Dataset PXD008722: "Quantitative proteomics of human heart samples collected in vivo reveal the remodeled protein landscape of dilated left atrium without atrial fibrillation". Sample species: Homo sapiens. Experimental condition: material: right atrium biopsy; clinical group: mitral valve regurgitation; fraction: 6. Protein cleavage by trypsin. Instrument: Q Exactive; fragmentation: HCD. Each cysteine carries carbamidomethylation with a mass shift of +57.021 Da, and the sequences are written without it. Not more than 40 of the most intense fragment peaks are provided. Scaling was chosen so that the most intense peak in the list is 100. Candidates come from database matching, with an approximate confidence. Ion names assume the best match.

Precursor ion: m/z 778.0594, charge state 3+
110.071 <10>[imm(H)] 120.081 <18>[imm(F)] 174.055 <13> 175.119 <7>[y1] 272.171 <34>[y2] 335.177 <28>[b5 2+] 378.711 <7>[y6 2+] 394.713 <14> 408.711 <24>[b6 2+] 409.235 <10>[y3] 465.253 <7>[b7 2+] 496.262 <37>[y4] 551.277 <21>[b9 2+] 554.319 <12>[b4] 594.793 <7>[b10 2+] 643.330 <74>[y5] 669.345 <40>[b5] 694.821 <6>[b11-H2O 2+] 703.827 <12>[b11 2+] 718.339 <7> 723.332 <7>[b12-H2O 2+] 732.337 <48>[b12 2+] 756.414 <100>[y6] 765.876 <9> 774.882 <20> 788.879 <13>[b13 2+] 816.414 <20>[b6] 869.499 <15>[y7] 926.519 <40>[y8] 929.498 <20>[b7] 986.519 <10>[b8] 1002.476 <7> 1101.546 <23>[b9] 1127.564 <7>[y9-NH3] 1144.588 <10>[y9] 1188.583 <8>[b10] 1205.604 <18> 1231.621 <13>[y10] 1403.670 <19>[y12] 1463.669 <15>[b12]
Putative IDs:
1. IRFHDFLGDSW(diox)GILFSHPR, probability 90%
Mods: dioxidation on W11
Molecular formula: C109H154N30O28
Calculated mass: 2331.1549 Da
Bond coverage: 15 of 18
Protein match: Peroxiredoxin-6 (PRDX6, P30041)
Species: Homo sapiens
Precursor neutral mass: 2331.156 Da